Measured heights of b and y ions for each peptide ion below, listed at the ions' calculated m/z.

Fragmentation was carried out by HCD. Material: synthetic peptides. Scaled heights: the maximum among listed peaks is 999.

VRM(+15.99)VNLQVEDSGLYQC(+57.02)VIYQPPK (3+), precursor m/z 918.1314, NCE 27
(244.166,190) = y2
(341.218,999) = y3
(429.237,65) = b7(2+)
(600.806,78) = b10(2+)
(616.324,85) = b5
(632.340,132) = y5
(644.322,90) = b11(2+)
(745.424,133) = y6
(857.466,102) = b7
(954.951,90) = b16(2+)
(956.535,84) = b8
(1004.523,193) = y8
(1085.577,69) = b9
(1132.582,193) = y9
(1295.645,149) = y10
(1344.658,92) = b12
(1457.742,117) = b13
(1620.805,80) = b14

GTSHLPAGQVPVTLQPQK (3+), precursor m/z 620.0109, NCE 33
(147.113,98) = y1
(159.076,24) = b2
(275.171,38) = y2
(297.156,20) = b6(2+)
(332.674,12) = b7(2+)
(361.185,61) = b8(2+)
(372.224,800) = y3
(383.167,107) = b4
(425.214,205) = b9(2+)
(455.771,581) = y8(2+)
(474.749,45) = b10(2+)
(496.251,655) = b5
(500.283,72) = y4
(505.306,29) = y9(2+)
(523.275,21) = b11(2+)
(593.304,49) = b6
(613.367,115) = y5
(664.341,190) = b7
(714.414,564) = y6
(721.363,150) = b8
(813.483,183) = y7
(849.421,768) = b9
(910.536,999) = y8
(948.490,229) = b10
(1009.604,28) = y9

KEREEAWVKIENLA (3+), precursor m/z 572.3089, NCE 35
(159.095,567) = W immonium
(203.139,999) = y2
(258.145,40) = b2
(336.669,59) = b5(2+)
(372.188,165) = b6(2+)
(414.246,71) = b3
(465.227,443) = b7(2+)
(514.762,658) = b8(2+)
(543.289,72) = b4
(578.809,269) = b9(2+)
(635.351,314) = b10(2+)
(687.404,73) = y6
(699.872,461) = b11(2+)
(729.391,33) = y12(2+)
(743.368,219) = b6
(756.894,636) = b12(2+)
(786.472,65) = y7
(929.448,214) = b7
(1028.516,429) = b8
(1156.611,57) = b9

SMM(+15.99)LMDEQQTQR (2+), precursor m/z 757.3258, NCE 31
(175.119,163) = y1
(219.080,148) = b2
(303.178,125) = y2
(366.115,663) = b3
(404.225,210) = y3
(479.199,235) = b4
(518.230,23) = y8(2+)
(532.284,186) = y4
(610.240,23) = b5
(648.290,79) = y10(2+)
(660.342,252) = y5
(789.385,380) = y6
(854.309,17) = b7
(904.412,999) = y7
(1035.452,969) = y8
(1148.536,654) = y9
(1295.572,98) = y10

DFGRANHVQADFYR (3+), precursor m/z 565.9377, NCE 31
(175.119,165) = y1
(263.103,33) = b2
(338.182,52) = y2
(399.686,705) = b7(2+)
(400.190,317) = y6(2+)
(449.220,207) = b8(2+)
(449.725,133) = y7(2+)
(476.225,21) = b4
(485.251,290) = y3
(513.249,166) = b9(2+)
(518.254,39) = y8(2+)
(547.262,29) = b5
(548.768,65) = b10(2+)
(575.275,22) = y9(2+)
(600.278,166) = y4
(606.281,130) = b11(2+)
(610.794,20) = y10(2+)
(661.305,298) = b6
(671.315,464) = y5
(679.815,25) = b12(2+)
(717.355,120) = y12(2+)
(798.364,473) = b7
(799.373,999) = y6
(897.433,63) = b8
(898.442,200) = y7

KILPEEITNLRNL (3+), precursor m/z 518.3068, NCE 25
(132.102,41) = y1
(242.186,25) = b2
(246.145,40) = y2
(258.169,13) = y4(2+)
(291.186,26) = b5(2+)
(315.190,56) = y5(2+)
(355.270,323) = b3
(355.708,109) = b6(2+)
(365.714,291) = y6(2+)
(402.246,241) = y3
(412.250,68) = b7(2+)
(422.256,89) = y7(2+)
(452.323,33) = b4
(462.774,220) = b8(2+)
(486.777,9) = y8(2+)
(515.330,308) = y4
(519.795,24) = b9(2+)
(576.337,31) = b10(2+)
(581.366,159) = b5
(599.825,266) = y10(2+)
(629.373,668) = y5
(654.388,102) = b11(2+)
(656.367,26) = y11(2+)
(710.408,999) = b6
(711.409,496) = b12(2+)
(712.909,28) = y12(2+)
(730.421,876) = y6
(823.492,320) = b7
(843.505,76) = y7
(924.540,48) = b8
(972.547,21) = y8
(1038.583,36) = b9

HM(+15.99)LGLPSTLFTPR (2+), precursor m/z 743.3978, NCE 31
(175.119,87) = y1
(272.172,78) = y2
(285.102,419) = b2
(373.219,31) = y3
(398.186,48) = b3
(455.207,97) = b4
(459.756,12) = y8(2+)
(520.288,31) = y4
(568.291,176) = b5
(633.372,29) = y5
(734.420,48) = y6
(821.452,34) = y7
(853.424,15) = b8
(918.504,999) = y8
(1031.588,88) = y9
(1088.610,381) = y10
(1113.576,12) = b10
(1201.694,556) = y11
(1214.624,13) = b11
(1348.729,71) = y12

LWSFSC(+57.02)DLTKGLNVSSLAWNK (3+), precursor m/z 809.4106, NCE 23
(147.113,30) = y1
(261.156,43) = y2
(300.171,306) = b2
(387.203,71) = b3
(447.235,33) = y3
(509.769,21) = y9(2+)
(518.272,50) = y4
(631.356,20) = y5
(648.308,35) = b11(2+)
(704.850,26) = b12(2+)
(709.394,36) = y13(2+)
(718.388,55) = y6
(761.872,49) = b13(2+)
(805.420,209) = y7
(811.406,50) = b14(2+)
(823.449,30) = y15(2+)
(896.361,18) = b7
(904.489,97) = y8
(946.980,279) = y17(2+)
(990.498,17) = b18(2+)
(1018.532,77) = y9
(1020.515,196) = y18(2+)
(1064.031,999) = y19(2+)
(1140.560,37) = b20(2+)
(1157.070,72) = y20(2+)
(1188.637,32) = y11
(1295.609,18) = b11

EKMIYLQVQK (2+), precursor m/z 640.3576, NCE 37
(147.113,309) = y1
(258.145,999) = b2
(275.171,404) = y2
(308.195,32) = y5(2+)
(374.240,661) = y3
(389.185,867) = b3
(502.298,350) = y4
(567.305,30) = b9(2+)
(575.836,40) = y9(2+)
(615.382,465) = y5
(665.333,46) = b5
(778.446,832) = y6
(891.530,490) = y7
(906.475,35) = b7
(1005.544,46) = b8
(1022.570,385) = y8

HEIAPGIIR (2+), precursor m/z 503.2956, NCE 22
(175.119,68) = y1
(267.109,999) = b2
(278.184,17) = y5(2+)
(288.203,14) = y2
(380.193,257) = b3
(416.240,5) = b8(2+)
(434.766,16) = y8(2+)
(451.230,188) = b4
(458.309,9) = y4
(555.361,276) = y5
(626.398,338) = y6
(718.388,30) = b7
(739.482,826) = y7
(831.472,30) = b8
(868.525,376) = y8

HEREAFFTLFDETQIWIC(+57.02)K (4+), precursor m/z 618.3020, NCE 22
(147.113,184) = y1
(307.143,319) = y2
(360.199,141) = y5(2+)
(420.228,293) = y3
(424.228,69) = y6(2+)
(459.217,97) = b7(2+)
(474.752,120) = y7(2+)
(509.741,206) = b8(2+)
(541.919,143) = b13(3+)
(566.283,437) = b9(2+)
(606.307,999) = y4
(639.817,499) = b10(2+)
(684.327,72) = b16(3+)
(697.330,710) = b11(2+)
(719.391,667) = y5
(735.366,96) = y17(3+)
(761.852,893) = b12(2+)
(812.376,234) = b13(2+)
(847.449,282) = y6
(876.405,419) = b14(2+)
(932.947,251) = b15(2+)